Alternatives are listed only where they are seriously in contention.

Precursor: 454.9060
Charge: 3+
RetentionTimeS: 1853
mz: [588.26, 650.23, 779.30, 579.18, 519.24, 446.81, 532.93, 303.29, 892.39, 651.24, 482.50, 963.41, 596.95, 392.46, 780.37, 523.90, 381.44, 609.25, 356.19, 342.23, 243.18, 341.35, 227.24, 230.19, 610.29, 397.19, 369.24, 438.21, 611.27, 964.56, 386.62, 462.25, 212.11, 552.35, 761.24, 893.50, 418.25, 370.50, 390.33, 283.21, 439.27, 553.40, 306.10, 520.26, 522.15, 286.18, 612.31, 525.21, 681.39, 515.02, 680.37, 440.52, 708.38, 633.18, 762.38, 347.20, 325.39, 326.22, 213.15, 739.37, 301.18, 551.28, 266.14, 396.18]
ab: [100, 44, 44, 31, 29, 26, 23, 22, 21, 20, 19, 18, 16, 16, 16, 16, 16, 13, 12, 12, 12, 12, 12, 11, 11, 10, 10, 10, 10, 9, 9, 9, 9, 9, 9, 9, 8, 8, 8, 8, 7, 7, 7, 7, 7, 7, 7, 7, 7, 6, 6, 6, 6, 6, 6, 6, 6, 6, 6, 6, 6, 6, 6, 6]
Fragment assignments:
  303.29 y2
  418.25 y3
  519.24 y4
  650.23 y5
  779.30 y6
  390.33 y6++
  892.39 y7
  446.81 y7++
  963.41 y8
  482.50 y8++
  532.93 y9++
  596.95 y10++
  609.25 b11++
  286.18 y2-NH3
  633.18 y5-NH3
  523.90 y9-H2O++
  588.26 y10-H2O++ or y10-NH3++
  520.26 y4 13C
  651.24 y5 13C
  780.37 y6 13C
  893.50 y7 13C
  964.56 y8 13C
ID: GIQTALEMTDRK
Assignment confidence: 0.99
Formula: C56H99N17O20S; Calculated mass: 1361.6973 Da; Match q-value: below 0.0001; Species: Bacillus subtilis

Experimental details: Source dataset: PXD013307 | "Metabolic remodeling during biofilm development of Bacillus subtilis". Sample species: Bacillus subtilis subsp. subtilis NCIB 3610 = ATCC 6051 = DSM 10. Sample details: strain: NCIB 3610; material: pellicle biofilm cells; time: 28 h. Digested with trypsin. MS2 fragmentation method: HCD. The fragment scans are low resolution (about ±0.5 m/z).